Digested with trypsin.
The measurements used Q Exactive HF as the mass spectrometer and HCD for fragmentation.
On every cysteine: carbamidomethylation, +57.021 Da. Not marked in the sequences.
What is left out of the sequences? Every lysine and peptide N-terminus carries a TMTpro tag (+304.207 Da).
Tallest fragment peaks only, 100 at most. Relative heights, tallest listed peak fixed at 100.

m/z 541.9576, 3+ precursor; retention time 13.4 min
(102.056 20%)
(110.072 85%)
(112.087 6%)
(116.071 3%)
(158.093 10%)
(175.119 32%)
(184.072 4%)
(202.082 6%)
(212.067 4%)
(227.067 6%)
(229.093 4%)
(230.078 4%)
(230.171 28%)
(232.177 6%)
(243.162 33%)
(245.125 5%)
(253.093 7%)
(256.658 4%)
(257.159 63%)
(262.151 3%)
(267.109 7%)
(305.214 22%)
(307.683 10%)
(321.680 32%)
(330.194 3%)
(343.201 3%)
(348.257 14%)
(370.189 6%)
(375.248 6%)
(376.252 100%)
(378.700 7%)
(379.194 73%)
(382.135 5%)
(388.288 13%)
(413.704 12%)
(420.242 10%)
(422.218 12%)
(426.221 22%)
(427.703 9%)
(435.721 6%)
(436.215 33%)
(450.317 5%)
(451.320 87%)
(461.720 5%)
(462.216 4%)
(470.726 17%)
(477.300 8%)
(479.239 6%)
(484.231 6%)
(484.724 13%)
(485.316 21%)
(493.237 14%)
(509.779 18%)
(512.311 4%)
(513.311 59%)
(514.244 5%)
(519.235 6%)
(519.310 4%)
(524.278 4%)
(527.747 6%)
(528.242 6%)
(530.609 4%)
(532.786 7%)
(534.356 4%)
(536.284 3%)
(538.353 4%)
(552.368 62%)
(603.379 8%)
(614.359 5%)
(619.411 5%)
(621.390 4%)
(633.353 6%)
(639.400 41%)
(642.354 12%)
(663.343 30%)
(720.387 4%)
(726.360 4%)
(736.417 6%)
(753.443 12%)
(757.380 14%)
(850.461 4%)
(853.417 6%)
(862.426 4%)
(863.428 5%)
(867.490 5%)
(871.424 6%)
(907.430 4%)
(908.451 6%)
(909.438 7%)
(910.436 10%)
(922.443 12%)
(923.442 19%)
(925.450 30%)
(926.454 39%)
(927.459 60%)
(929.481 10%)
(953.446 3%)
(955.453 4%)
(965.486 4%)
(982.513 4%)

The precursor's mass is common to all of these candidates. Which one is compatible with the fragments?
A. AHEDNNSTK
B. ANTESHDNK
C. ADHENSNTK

Answer: A
b and y ions that find a matching peak: 16 for A, 3 for B and 9 for C.

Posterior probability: 99%
Identified fragments: 376.252 [b1] | 451.320 [y1] | 110.072 [H immonium] | 379.194 [b4^2] | 257.159 [b2^2] | 552.368 [y2] | 513.311 [b2] | 639.400 [y3] | 436.215 [b5^2] | 321.680 [b3^2] | 305.214 [whole tag] | 485.316 [a2] | 102.056 [E immonium] | 493.237 [b6^2] | 757.380 [b4] | 348.257 [a1] | 484.724 [b6-NH3^2] | 753.443 [y4] | 642.354 [b3] | 427.703 [b5-NH3^2] | 267.109 [int. HE] | 736.417 [y4-NH3] | 528.242 [b7-NH3^2] | 871.424 [b5] | 370.189 [b4-H2O^2] | 853.417 [b5-H2O] | 202.082 [int. NS] | 484.231 [b6-H2O^2] | 527.747 [b7-H2O^2] | 867.490 [y5] | 614.359 [a3] | 382.135 [int. HED] | 534.356 [y2-H2O] | 982.513 [y6] | 230.078 [int. DN] | 229.093 [int. NN] | 850.461 [y5-NH3] | 965.486 [y6-NH3] | 621.390 [y3-H2O] | 184.072 [int. NS-H2O] | 536.284 [precursor-NH3^3]